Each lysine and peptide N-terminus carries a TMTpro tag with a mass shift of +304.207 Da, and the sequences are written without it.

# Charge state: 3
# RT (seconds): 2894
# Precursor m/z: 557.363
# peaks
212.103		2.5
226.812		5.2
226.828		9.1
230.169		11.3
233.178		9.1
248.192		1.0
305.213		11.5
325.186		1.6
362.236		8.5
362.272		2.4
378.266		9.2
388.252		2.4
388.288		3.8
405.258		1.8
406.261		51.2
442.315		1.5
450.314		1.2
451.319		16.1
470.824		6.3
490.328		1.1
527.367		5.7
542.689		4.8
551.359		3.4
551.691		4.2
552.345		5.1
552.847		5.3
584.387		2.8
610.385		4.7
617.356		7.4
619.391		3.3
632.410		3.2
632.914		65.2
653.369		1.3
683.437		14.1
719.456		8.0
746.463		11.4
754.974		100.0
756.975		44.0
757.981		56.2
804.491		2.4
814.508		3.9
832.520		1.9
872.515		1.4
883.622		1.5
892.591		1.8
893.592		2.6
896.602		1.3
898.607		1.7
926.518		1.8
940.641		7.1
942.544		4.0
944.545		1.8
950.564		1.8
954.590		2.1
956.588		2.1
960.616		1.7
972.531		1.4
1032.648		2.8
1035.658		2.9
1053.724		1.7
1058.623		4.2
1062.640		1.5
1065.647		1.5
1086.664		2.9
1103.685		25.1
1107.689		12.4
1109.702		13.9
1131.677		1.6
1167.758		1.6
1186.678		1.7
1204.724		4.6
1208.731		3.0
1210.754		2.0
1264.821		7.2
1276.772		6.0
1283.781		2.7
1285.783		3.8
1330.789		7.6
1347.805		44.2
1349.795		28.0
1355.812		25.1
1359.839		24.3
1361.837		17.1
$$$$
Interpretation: TPNLGKK (prob. 0.99)
Formula: C57[13C]21H135N13[15N]6O19; Share of listed intensity explained: 27%; Bonds covered: 6 of 6; Precursor neutral mass: 1669.067 Da
What each peak is: y6(2+) = 632.914, b1 = 406.261, y1 = 451.319, cleaved tag = 305.213, a1 = 378.266, b3 = 617.356, y6 = 1264.821, y3 = 940.641, y3(2+) = 470.824, y4(2+) = 527.367, b6(2+) = 610.385, parent-NH3(3+) = 551.691, int(PNLGK) = 814.508, parent-H2O(3+) = 551.359, y5(2+) = 584.387, y4 = 1053.724, y5 = 1167.758, int(PNL) = 325.186, y2(2+) = 442.315, y2 = 883.622

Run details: The protein sample was treated with trypsin for digestion. The mass spectrometer was Orbitrap Fusion Lumos.